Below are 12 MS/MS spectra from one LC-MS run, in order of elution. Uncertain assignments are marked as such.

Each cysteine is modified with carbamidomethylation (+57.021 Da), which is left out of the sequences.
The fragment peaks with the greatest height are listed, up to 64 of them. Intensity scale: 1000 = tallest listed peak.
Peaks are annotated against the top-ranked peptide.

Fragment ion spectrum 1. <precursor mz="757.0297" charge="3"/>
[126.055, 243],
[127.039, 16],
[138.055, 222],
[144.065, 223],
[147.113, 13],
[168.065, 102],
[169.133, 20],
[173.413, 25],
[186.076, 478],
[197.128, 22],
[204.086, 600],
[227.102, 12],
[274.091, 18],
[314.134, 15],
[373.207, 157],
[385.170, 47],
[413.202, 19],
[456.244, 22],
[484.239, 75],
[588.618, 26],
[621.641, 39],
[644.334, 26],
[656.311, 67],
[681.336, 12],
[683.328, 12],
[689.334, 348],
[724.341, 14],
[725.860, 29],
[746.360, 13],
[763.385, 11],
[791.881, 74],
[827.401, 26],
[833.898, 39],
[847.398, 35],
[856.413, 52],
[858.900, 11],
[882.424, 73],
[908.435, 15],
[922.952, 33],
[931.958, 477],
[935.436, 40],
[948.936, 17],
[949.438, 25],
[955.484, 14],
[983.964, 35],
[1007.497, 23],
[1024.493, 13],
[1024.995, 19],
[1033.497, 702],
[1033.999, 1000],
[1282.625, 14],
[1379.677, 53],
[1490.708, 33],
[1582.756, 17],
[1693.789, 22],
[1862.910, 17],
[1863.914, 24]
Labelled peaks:
147.113,y1
373.207,y3
644.334,y5
856.413,y7
955.484,y8
1282.625,y11
1379.677,y12
725.860,y13++
833.898,y15++
882.424,y16++
588.618,y16+++
197.128,b2
413.202,b4
484.239,b5
908.435,b9
1007.497,b10
1490.708,b14
858.900,b16++
681.336,y12-H2O++
169.133,a2
456.244,a5
138.055,oxonium HexNAc fragment
144.065,oxonium HexNAc fragment
168.065,oxonium HexNAc-2H2O
186.076,oxonium HexNAc-H2O
204.086,oxonium HexNAc
621.641,Y0+++
689.334,Y1+++
931.958,Y0++
1033.497,Y1++
1862.910,Y0
227.102,int(PE)
314.134,int(PSE)
385.170,int(PSEA)
1033.999,Y1++ 13C
1863.914,Y0 13C
Likeliest peptide: VPSEAPPTEVPDRDPEK + O-linked sugar of composition HexNAc2 (+406.159 Da) (site open) (prob. 90%)

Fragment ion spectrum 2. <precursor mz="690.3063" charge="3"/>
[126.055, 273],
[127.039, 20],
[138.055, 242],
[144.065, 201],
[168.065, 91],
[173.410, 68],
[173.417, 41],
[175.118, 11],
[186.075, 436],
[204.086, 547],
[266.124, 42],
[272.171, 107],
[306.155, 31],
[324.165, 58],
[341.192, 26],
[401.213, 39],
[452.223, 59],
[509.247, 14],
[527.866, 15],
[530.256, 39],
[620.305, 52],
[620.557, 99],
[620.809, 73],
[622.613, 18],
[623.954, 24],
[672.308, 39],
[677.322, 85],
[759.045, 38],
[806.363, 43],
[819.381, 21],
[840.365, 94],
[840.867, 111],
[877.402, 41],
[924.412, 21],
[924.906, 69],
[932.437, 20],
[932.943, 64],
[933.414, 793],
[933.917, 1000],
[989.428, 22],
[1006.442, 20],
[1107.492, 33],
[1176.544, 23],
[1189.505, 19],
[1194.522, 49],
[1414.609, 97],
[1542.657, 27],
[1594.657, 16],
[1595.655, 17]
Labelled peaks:
175.118,y1
272.171,y2
401.213,y3
530.256,y4
677.322,y5
806.363,y6
877.402,y7
1006.442,y8
1107.492,y9
1194.522,y10
1414.609,y12
1542.657,y13
840.365,y14++
324.165,b3
452.223,b4
509.247,b5
672.308,b6
989.428,b9
1189.505,b11
1594.657,b14
306.155,b3-H2O
138.055,oxonium HexNAc fragment
144.065,oxonium HexNAc fragment
168.065,oxonium HexNAc-2H2O
186.075,oxonium HexNAc-H2O
204.086,oxonium HexNAc
622.613,Y0+++
933.414,Y0++
266.124,int(HQ)
840.867,y14++ 13C
933.917,Y0++ 13C
1595.655,b14 13C
Likeliest peptide: VSHQGYSTEAEFEEPR, carrying O-linked sugar of composition HexNAc1 (+203.079 Da) at an undetermined site (prob. 90%)

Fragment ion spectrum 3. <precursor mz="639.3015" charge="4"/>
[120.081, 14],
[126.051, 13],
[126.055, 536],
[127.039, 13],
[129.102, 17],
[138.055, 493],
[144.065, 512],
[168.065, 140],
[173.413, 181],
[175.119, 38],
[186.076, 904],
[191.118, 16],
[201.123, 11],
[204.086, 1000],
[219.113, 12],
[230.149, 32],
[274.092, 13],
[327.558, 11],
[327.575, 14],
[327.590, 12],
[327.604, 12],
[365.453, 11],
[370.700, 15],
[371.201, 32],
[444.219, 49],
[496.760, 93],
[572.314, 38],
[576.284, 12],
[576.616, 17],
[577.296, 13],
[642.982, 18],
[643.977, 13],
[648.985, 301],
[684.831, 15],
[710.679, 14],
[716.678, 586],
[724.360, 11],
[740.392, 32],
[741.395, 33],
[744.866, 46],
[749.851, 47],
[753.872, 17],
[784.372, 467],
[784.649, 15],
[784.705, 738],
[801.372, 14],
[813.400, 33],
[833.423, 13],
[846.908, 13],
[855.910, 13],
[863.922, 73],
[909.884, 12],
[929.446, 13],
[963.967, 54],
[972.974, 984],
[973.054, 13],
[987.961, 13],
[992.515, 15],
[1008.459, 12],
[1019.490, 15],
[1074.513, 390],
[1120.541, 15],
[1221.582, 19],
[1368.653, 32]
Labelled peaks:
175.119,y1
444.219,y4
572.314,y5
833.423,y7
1019.490,y9
1120.541,y10
1221.582,y11
1368.653,y12
684.831,y12++
813.400,y14++
863.922,y15++
576.284,y15+++
219.113,b2
577.296,b5
724.360,b6
191.118,a2
138.055,oxonium HexNAc fragment
144.065,oxonium HexNAc fragment
168.065,oxonium HexNAc-2H2O
186.076,oxonium HexNAc-H2O
204.086,oxonium HexNAc
648.985,Y0+++
716.678,Y1+++
972.974,Y0++
1074.513,Y1++
230.149,int(TK)
120.081,imm(F)
576.616,y15+++ 13C
Likeliest peptide: AFTKEFTTGENFKGPDR and O-linked sugar of composition HexNAc3 (+609.238 Da), position not fixed by the fragments (prob. 90%)

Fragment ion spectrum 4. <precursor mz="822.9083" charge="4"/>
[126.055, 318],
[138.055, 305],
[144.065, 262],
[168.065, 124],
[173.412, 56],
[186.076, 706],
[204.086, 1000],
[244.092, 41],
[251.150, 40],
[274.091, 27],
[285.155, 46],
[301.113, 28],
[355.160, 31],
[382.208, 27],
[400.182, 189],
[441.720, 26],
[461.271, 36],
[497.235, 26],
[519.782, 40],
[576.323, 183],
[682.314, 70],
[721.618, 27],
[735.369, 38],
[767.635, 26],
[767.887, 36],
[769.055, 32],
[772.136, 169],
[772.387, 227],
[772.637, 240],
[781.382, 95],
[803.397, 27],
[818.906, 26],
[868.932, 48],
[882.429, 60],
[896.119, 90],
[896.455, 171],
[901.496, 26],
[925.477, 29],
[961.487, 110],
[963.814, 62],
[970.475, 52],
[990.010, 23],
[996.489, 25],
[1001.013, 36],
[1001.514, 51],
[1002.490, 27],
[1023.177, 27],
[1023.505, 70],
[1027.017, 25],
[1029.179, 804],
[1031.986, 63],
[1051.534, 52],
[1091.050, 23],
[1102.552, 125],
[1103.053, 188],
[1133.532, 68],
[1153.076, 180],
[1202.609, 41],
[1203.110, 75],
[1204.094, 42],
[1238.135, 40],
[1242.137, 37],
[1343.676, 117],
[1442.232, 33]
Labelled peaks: nothing assigned
Likeliest peptide: no reliable match

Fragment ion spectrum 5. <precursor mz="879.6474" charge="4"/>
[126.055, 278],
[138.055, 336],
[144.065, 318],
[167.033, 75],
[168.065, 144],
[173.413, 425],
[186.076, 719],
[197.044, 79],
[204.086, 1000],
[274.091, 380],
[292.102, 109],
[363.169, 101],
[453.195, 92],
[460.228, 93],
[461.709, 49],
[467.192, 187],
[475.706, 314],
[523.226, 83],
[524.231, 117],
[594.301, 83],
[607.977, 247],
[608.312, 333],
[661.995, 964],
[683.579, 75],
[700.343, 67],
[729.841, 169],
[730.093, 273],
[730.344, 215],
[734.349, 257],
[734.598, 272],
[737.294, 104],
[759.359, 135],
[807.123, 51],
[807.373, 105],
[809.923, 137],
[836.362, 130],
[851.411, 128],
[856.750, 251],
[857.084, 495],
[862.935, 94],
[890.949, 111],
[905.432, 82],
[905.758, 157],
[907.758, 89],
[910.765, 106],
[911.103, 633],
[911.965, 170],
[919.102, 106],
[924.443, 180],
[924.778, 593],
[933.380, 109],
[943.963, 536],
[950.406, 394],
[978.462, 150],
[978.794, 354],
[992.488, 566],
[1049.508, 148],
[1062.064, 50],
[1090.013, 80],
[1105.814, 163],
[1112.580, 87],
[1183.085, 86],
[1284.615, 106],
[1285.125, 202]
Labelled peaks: nothing assigned
Likeliest peptide: unidentified

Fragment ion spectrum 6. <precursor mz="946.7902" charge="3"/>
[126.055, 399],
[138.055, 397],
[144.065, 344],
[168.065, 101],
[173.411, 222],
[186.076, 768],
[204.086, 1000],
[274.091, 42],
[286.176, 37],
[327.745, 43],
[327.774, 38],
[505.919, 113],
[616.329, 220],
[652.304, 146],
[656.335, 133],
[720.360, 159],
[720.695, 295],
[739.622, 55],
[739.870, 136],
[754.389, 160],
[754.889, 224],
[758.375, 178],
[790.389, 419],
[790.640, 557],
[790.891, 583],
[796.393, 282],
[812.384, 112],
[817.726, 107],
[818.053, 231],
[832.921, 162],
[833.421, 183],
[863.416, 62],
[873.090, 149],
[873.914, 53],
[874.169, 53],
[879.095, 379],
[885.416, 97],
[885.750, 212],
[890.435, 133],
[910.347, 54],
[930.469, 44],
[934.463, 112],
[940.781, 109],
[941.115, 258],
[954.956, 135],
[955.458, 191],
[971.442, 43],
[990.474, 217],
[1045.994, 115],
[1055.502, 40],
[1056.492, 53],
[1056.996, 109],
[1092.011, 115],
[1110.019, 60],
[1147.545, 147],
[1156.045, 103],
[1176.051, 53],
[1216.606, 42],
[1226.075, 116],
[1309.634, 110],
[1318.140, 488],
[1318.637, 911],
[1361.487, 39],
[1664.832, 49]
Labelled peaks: nothing assigned
Likeliest peptide: no reliable match

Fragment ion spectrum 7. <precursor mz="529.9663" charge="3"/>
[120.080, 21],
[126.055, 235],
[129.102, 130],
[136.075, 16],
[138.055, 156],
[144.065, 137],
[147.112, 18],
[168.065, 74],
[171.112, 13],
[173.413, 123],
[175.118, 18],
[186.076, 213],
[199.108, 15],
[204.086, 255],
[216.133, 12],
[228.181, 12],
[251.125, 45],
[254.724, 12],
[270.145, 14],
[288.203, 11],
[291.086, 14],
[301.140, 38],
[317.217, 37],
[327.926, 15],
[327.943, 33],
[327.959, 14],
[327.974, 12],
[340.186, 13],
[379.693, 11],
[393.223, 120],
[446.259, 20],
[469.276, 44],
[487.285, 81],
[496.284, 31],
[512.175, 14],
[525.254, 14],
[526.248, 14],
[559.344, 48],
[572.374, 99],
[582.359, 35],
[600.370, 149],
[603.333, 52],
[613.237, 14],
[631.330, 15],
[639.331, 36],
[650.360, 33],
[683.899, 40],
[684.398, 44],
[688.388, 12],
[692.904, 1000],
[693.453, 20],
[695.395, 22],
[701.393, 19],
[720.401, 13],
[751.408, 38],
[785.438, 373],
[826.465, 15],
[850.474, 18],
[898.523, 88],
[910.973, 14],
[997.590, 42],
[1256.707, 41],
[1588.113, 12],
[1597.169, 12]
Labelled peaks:
147.112,y1
317.217,y3
446.259,y4
559.344,y5
688.388,y6
785.438,y7
393.223,y7++
898.523,y8
997.590,y9
1256.707,y12
216.133,b2
487.285,b5
600.370,b6
826.465,b8
129.102,y1-H2O
199.108,b2-NH3
270.145,b3-NH3
469.276,b5-H2O
582.359,b6-H2O
572.374,a6
138.055,oxonium HexNAc fragment
144.065,oxonium HexNAc fragment
168.065,oxonium HexNAc-2H2O
186.076,oxonium HexNAc-H2O
204.086,oxonium HexNAc
692.904,Y0++
171.112,int(GI)
340.186,int(IPE)
526.248,int(PEIEG)
639.331,int(PEIEGI)
Likeliest peptide: KSATVIPEIEGIK, carrying O-linked sugar of composition HexNAc1 (+203.079 Da) at an undetermined site (prob. 90%)

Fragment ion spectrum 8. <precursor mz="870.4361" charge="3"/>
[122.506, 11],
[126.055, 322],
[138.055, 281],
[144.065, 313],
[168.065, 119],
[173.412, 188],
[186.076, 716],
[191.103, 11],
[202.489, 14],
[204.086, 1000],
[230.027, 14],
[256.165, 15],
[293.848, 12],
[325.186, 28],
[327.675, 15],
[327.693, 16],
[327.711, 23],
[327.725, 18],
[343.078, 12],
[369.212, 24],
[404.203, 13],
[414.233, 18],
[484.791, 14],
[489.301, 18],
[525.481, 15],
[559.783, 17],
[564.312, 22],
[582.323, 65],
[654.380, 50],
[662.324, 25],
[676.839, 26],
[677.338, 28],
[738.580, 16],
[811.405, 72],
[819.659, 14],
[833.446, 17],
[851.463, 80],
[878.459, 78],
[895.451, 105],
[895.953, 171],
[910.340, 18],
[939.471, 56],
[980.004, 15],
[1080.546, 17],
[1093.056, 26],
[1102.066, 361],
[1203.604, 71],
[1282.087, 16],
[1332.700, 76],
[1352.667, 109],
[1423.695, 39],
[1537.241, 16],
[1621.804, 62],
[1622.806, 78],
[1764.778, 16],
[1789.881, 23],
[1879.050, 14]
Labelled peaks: nothing assigned
Likeliest peptide: not identified

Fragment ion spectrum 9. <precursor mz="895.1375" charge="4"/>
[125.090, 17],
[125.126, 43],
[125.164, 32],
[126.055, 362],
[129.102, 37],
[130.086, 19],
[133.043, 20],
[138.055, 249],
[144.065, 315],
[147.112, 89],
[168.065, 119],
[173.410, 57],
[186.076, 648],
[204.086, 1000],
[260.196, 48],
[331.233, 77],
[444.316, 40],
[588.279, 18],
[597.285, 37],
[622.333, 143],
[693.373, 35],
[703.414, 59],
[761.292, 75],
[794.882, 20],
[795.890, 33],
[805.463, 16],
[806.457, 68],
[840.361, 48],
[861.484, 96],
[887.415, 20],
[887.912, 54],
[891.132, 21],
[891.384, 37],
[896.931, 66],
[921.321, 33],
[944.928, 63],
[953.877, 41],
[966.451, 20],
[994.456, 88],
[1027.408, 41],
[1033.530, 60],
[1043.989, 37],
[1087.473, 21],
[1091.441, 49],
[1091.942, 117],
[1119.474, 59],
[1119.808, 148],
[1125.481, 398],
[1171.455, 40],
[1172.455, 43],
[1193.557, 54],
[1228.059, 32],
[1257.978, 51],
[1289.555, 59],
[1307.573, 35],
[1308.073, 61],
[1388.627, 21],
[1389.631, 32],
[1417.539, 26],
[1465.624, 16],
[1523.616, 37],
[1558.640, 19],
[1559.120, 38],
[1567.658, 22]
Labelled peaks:
147.112,y1
260.196,y2
331.233,y3
444.316,y4
703.414,y6
861.484,y8
1033.530,y10
1193.557,y11
597.285,y11++
1307.573,y23++
761.292,b7
921.321,b8
953.877,b17++
1027.408,b18++
1091.441,b19++
1171.455,b20++
129.102,y1-H2O
130.086,y1-NH3
588.279,y11-H2O++
138.055,oxonium HexNAc fragment
144.065,oxonium HexNAc fragment
168.065,oxonium HexNAc-2H2O
186.076,oxonium HexNAc-H2O
204.086,oxonium HexNAc
1125.481,Y0+++
133.043,imm(C(cam))
1091.942,b19++ 13C
1308.073,y23++ 13C
Likeliest peptide: DKSDEADCPLGTCRGDEFQCGDGTCVLAIK plus O-linked sugar of composition HexNAc1 (+203.079 Da), site not determined (prob. 90%)

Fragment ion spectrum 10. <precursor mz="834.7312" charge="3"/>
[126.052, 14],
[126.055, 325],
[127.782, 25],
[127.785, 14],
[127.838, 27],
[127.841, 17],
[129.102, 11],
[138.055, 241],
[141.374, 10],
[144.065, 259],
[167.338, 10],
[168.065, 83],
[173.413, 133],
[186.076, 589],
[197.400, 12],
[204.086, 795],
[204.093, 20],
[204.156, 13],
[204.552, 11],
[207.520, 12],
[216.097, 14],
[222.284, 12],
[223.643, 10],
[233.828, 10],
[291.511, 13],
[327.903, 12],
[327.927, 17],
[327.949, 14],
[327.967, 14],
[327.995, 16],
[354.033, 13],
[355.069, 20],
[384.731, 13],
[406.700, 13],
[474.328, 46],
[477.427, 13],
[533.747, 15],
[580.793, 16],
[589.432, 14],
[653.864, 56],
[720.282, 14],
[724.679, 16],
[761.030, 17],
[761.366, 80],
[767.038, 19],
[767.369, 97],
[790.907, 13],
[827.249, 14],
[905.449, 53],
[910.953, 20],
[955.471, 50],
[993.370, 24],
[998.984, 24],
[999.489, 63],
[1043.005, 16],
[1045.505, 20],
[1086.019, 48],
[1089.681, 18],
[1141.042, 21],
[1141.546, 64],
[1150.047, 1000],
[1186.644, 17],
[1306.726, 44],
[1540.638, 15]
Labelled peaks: nothing assigned
Likeliest peptide: no reliable match

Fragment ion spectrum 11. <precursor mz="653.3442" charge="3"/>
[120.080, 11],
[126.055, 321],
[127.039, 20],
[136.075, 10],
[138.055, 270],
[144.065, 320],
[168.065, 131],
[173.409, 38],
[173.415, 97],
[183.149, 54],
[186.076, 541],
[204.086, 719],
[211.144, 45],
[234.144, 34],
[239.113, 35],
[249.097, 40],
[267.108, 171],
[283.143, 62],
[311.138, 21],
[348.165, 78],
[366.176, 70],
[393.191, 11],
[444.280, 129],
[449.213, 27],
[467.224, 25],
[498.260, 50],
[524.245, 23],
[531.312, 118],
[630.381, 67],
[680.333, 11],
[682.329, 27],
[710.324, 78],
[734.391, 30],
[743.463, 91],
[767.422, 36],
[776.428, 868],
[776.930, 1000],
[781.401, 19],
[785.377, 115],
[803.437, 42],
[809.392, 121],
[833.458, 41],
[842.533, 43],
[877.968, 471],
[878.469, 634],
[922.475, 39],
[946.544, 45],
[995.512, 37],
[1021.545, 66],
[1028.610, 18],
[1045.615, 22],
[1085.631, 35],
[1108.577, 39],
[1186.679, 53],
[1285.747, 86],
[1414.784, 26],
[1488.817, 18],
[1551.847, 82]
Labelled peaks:
234.144,y2
444.280,y4
531.312,y5
630.381,y6
743.463,y7
842.533,y8
1028.610,y9
1085.631,y10
1186.679,y11
1285.747,y12
1414.784,y13
267.108,b2
366.176,b3
467.224,b4
524.245,b5
710.324,b6
809.392,b7
922.475,b8
1021.545,b9
1108.577,b10
249.097,b2-H2O
348.165,b3-H2O
449.213,b4-H2O
239.113,a2
682.329,a6
781.401,a7
138.055,oxonium HexNAc fragment
144.065,oxonium HexNAc fragment
168.065,oxonium HexNAc-2H2O
186.076,oxonium HexNAc-H2O
204.086,oxonium HexNAc
776.428,Y0++
877.968,Y1++
1551.847,Y0
183.149,int(PL-CO)
211.144,int(PL)
776.930,Y0++ 13C
878.469,Y1++ 13C
Likeliest peptide: HEVTGWVLVSPLSK with O-linked sugar of composition HexNAc2 (+406.159 Da) (unlocalised) (prob. 90%)

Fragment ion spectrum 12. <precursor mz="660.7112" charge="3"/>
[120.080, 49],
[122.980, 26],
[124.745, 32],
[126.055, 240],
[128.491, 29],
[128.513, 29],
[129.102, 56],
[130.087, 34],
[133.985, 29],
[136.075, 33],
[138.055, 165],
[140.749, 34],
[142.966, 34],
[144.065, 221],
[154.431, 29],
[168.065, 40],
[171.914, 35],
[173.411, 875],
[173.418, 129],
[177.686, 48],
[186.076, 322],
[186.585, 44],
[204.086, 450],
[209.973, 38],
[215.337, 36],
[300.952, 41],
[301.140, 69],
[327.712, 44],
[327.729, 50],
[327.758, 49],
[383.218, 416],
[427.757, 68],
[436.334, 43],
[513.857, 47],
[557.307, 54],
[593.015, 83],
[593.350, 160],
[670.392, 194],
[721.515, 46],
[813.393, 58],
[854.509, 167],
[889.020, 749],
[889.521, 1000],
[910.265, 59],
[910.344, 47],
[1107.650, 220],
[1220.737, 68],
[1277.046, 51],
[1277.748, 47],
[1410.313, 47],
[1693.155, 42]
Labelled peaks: nothing assigned
Likeliest peptide: unidentified

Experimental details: Origin (species): Homo sapiens. The sample: material: cells; extract: tryptic digest, VVA lectin enrichment (Tn glycopeptides). Cleavage enzyme: trypsin. Peptides were fragmented with HCD and the spectra were recorded on Orbitrap Fusion.